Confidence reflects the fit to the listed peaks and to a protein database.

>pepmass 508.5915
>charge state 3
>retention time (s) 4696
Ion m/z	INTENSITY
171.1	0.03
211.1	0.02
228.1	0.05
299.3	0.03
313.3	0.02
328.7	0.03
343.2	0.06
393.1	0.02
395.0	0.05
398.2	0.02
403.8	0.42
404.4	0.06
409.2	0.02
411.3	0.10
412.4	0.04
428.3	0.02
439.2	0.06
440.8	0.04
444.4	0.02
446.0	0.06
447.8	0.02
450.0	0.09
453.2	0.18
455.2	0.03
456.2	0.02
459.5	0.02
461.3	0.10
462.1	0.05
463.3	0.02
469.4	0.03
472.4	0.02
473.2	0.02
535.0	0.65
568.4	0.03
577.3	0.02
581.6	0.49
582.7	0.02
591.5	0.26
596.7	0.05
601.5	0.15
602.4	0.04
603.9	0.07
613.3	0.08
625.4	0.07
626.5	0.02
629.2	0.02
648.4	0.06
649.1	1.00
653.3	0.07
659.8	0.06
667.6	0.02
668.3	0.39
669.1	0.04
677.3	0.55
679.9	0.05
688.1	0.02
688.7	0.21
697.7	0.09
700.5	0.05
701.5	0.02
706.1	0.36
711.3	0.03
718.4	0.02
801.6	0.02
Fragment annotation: 403.8 (y6++); 461.3 (y7++ +D); 535.0 (y8++ +F); 591.5 (y9++ +I); 649.1 (y10++ +D); 706.1 (y11++ +N); 228.1 (b2 +LN); 343.2 (b3 +D); 718.4 (b6 +IFD); 688.7 (b11++)
Best candidate: LNDIFDQRARFE, probability 0.99
Formula: C67H102N20O21; Mass error: -0.1 ppm; Bond coverage: 7 of 11; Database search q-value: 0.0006; Precursor neutral mass: 1522.753 Da

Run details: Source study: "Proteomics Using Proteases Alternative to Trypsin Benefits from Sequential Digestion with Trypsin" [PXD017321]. The sample originates from Schizosaccharomyces pombe OY26. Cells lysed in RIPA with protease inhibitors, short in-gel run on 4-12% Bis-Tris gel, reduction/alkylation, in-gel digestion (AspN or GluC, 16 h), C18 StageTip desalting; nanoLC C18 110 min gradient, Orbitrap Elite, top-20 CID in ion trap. The sample: strain: oy26; material: whole cell lysate; extract: in-gel digest with GluC. Digestion of the proteins employed Glu-C. The instrument in this experiment was LTQ Orbitrap Elite; ions were fragmented by CID. Fragment masses are of low resolution, good to about 0.5 m/z.